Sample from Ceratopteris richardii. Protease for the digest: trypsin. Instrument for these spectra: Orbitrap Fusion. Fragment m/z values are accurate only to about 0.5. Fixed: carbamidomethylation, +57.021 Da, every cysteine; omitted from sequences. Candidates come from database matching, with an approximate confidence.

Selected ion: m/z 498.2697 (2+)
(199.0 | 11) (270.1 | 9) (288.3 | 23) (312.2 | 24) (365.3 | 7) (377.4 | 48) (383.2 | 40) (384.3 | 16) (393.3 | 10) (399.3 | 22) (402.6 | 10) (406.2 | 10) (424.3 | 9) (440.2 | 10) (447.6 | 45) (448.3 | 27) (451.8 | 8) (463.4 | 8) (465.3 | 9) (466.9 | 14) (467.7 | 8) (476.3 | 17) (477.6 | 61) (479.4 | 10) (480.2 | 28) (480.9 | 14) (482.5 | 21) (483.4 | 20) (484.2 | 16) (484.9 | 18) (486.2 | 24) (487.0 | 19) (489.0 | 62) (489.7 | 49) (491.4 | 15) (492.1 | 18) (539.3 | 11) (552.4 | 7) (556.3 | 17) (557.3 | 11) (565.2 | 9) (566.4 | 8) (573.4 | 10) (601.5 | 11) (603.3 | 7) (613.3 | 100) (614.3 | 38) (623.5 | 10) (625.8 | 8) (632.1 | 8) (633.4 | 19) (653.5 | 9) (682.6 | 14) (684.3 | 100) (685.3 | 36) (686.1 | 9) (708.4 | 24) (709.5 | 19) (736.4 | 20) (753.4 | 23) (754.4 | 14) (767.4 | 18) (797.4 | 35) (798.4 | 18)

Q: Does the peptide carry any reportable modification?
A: None.

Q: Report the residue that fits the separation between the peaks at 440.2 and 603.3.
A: With a residue mass of 163.1, tyrosine (Y) matches the gap of 163.1.

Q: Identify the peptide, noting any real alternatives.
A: {"TPIAGYAFR": "near certain, 99%"}

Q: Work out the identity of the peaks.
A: 393.3 = y3 +AFR; 556.3 = y4 +Y; 613.3 = y5 +G; 684.3 = y6 +A; 797.4 = y7 +I; 399.3 = y7²⁺; 447.6 = y8²⁺ +P; 199.0 = b2 +TP; 312.2 = b3 +I; 383.2 = b4 +A; 440.2 = b5 +G; 603.3 = b6 +Y; 365.3 = b4-H2O; 489.0 = p-H2O²⁺; 614.3 = y5 iso1; 685.3 = y6 iso1; 798.4 = y7 iso1